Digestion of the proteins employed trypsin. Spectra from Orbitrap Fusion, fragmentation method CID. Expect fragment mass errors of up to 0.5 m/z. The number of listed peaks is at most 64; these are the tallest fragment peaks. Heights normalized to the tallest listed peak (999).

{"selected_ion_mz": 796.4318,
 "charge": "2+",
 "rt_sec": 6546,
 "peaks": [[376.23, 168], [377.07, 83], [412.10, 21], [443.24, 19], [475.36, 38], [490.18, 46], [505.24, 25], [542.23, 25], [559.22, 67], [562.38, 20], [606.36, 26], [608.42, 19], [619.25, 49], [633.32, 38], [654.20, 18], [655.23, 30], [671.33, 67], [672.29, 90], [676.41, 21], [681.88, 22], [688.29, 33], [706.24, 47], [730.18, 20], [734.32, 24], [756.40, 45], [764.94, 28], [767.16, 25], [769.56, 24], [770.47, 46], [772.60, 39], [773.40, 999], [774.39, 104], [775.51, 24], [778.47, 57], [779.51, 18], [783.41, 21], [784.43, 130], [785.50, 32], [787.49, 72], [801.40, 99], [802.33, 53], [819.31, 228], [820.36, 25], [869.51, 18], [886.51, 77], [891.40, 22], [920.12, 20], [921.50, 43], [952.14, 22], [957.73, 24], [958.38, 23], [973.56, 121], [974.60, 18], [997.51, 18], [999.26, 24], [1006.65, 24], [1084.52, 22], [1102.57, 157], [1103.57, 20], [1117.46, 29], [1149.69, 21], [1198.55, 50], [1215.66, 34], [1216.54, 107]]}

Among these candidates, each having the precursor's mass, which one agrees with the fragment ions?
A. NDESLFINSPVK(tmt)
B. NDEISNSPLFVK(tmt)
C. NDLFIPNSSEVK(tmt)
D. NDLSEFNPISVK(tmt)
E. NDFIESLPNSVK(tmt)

Answer: E, NDFIESLPNSVK(tmt). The counts of b and y ions that match are 10 for A, 6 for B, 8 for C, 11 for D and 18 for E.

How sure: near certain
Ions assigned:
376.23 → y1
377.07 → b3
475.36 → y2
490.18 → b4
562.38 → y3
619.25 → b5
676.41 → y4
681.88 → y10++
688.29 → b6-H2O
706.24 → b6
756.40 → y5-NH3
773.40 → y5
774.39 → y5 13C
801.40 → b7-H2O
819.31 → b7
820.36 → b7 13C
869.51 → y6-NH3
886.51 → y6
973.56 → y7
974.60 → y7 13C
1084.52 → y8-H2O
1102.57 → y8
1103.57 → y8 13C
1117.46 → b10
1215.66 → y9
1216.54 → b11